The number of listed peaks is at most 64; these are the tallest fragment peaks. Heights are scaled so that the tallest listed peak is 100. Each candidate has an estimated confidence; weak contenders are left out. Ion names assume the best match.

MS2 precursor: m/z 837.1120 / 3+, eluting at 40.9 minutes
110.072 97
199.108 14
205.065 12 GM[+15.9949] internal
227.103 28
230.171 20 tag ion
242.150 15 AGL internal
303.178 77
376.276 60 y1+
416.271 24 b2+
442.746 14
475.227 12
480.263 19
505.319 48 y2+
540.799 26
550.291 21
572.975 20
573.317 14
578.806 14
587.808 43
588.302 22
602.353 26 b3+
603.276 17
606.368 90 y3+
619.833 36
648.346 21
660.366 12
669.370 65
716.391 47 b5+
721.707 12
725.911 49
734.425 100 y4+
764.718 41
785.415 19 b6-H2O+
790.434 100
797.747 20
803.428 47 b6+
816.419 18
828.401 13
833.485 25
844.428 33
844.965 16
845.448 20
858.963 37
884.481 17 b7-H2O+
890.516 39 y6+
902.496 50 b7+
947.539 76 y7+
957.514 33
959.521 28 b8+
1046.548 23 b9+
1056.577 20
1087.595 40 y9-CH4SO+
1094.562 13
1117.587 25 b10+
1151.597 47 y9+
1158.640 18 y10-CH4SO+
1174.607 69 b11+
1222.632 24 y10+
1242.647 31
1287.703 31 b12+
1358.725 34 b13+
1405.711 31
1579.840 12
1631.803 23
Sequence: [+229.1629]-SVWGGSVGSAGLAGM[+15.9949]GGVQTEK[+229.1629]
P(correct): 99%
Mods: a TMT 6/10/11-plex tag on the N-terminus, oxidation on M15 and a TMT 6/10/11-plex tag on K22
Calculated monoisotopic mass: 2508.3048 Da
Share of listed intensity explained: 48%
Bond coverage: 17 of 21
Species: Rattus norvegicus
Neutral mass: 2508.314 Da

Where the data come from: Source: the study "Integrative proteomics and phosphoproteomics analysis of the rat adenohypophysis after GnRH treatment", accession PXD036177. Source organism: Rattus norvegicus. Recorded for this sample: material: adenohypophysis; multiplexed conditions: negative control and GnRH (gonadorelin) treated. Digest: trypsin. Measured on Q Exactive HF (HCD).